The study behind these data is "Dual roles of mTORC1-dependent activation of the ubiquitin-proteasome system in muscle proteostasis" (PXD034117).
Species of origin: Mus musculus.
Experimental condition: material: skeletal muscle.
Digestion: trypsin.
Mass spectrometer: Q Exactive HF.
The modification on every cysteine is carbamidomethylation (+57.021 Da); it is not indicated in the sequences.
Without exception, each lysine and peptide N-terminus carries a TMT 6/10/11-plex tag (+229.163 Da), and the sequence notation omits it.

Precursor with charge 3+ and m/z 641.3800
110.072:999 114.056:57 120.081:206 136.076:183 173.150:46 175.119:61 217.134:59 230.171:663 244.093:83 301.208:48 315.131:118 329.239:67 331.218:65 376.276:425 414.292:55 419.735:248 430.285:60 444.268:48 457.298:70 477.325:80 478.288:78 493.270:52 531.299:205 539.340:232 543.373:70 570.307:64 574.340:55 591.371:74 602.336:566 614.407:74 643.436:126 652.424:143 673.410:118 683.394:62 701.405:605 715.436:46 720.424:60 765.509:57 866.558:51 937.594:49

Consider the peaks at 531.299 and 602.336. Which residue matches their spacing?
The gap is 71.037, which matches alanine (A), residue mass 71.037.

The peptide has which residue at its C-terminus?
K = lysine.

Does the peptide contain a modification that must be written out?
Nope.

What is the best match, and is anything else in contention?
TAEAVHFATLLYK
ID confidence: 0.99
Alternative assignments: none in contention

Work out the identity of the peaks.
imm(H) = 110.072 | whole tag = 230.171 | b5 = 701.405 | b4 = 602.336 | y1 = 376.276 | b6++ = 419.735 | y2 = 539.340 | imm(F) = 120.081 | b3 = 531.299 | imm(Y) = 136.076 | y3 = 652.424 | a5 = 673.410 | b1 = 331.218 | b9-H2O++ = 570.307 | b5-H2O = 683.394 | y4 = 765.509 | a4 = 574.340 | b7++ = 493.270 | y5 = 866.558 | y6 = 937.594

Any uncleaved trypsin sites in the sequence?
Missed cleavages: none.

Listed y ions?
y1, y2, y3, y4, y5 and y6.